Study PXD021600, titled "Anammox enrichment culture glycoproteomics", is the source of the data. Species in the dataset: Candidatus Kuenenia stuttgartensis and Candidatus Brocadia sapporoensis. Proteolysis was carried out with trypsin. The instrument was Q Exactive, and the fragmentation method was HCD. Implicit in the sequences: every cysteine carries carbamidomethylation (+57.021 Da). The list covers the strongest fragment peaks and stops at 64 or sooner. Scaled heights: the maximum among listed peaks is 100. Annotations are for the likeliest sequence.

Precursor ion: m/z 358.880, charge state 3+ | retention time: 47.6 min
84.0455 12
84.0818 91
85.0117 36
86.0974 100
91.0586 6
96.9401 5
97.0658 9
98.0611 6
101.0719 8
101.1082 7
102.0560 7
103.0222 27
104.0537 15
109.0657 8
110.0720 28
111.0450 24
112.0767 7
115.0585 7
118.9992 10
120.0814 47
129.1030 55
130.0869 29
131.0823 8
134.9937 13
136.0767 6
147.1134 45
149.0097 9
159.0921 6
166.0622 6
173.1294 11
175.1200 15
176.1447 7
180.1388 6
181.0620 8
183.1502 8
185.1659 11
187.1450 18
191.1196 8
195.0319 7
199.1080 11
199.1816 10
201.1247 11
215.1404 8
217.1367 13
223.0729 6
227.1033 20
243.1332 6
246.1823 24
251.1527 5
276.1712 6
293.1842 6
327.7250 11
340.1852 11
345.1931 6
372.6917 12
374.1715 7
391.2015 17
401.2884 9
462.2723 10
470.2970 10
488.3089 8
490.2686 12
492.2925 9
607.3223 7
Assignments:
147.1134  y1
246.1823  y2
180.1388  y3²⁺
488.3089  y4
293.1842  y5²⁺
276.1712  b2
391.2015  b3
490.2686  b4
129.1030  y1-H2O
130.0869  y1-NH3
470.2970  y4-H2O
374.1715  b3-NH3
101.1082  a1
462.2723  a4
340.1852  PEI internal
84.0455  imm. E-H2O
84.0818  imm. K-NH3
86.0974  imm. L/I
102.0560  imm. E
120.0814  imm. F
Putative peptide: KFDVPEIVK
Assignment confidence: very strong, 99%
Elemental formula: C51H83N11O14
Calculated monoisotopic mass: 1073.6121 Da
Share of listed intensity explained: 52%
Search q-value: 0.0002
Observed mass: 1073.618 Da
Order not fixed by the main ion series: K1-F2